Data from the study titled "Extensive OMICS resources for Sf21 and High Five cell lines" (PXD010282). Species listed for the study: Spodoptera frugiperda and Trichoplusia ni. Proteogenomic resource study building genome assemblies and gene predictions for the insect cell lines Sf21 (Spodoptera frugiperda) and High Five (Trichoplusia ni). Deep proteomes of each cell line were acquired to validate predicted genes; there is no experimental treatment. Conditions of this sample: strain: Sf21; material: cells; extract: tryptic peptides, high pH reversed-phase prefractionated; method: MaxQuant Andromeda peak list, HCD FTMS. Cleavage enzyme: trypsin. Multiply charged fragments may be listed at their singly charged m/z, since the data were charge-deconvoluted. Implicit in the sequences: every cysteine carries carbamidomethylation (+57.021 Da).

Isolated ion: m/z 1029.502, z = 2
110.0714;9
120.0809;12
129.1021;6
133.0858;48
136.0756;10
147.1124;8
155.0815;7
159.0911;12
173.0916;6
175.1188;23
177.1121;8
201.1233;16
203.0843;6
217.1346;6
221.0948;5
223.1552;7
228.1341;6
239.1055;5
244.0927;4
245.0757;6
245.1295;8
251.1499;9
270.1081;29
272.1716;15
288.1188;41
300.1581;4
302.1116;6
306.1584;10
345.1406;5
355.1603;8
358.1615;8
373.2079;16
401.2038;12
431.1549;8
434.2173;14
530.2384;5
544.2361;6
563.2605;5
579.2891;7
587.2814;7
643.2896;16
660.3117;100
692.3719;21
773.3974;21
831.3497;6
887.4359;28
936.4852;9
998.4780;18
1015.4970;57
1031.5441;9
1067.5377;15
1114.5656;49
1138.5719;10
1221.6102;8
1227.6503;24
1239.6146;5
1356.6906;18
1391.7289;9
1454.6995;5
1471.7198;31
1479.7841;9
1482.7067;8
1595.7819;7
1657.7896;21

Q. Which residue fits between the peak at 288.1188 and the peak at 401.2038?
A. Difference 113.0850, in line with leucine or isoleucine (L/I) (residue mass 113.0841).

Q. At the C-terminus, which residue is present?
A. Arginine, written R.

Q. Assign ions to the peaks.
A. b2-H2O+ = 155.08 | imm W = 159.09 | b2+ = 173.09 | y1+ = 175.12 | int VQ = 228.13 | int DE = 245.08 | b3-H2O+ = 270.11 | b3+ = 288.12 | int WD = 302.11 | y2+ = 306.16 | int PEQ = 355.16 | int DEL = 358.16 | a4+ = 373.21 | b4+ = 401.20 | int WDE = 431.15 | y3+ = 434.22 | int IWDE = 544.24 | y4+ = 563.26 | b5+ = 587.28 | y5-NH3+ = 643.29 | y5+ = 660.31 | y6+ = 773.40 | b7+ = 831.35 | y7+ = 887.44 | y8-NH3+ = 998.48 | y8+ = 1015.50 | y9+ = 1114.57 | y10+ = 1227.65 | y11+ = 1356.69 | y12-NH3+ = 1454.70 | y12+ = 1471.72 | y13+ = 1657.79

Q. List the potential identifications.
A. ATDIWDELVQNLPEQMR
Match probability: 0.99
Other possibilities: none found

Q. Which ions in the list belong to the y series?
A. y1, y2, y3, y4, y5, y6, y7, y8, y9, y10, y11, y12 and y13.

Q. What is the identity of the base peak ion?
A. The ion y5+ gives the peak at m/z 660.3117; it corresponds to the last 5 residues (PEQMR), charge 1+.

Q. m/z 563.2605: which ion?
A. m/z 563.2605, ion y4+, the last 4 residues (EQMR), charge 1+.

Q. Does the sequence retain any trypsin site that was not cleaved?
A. It has none.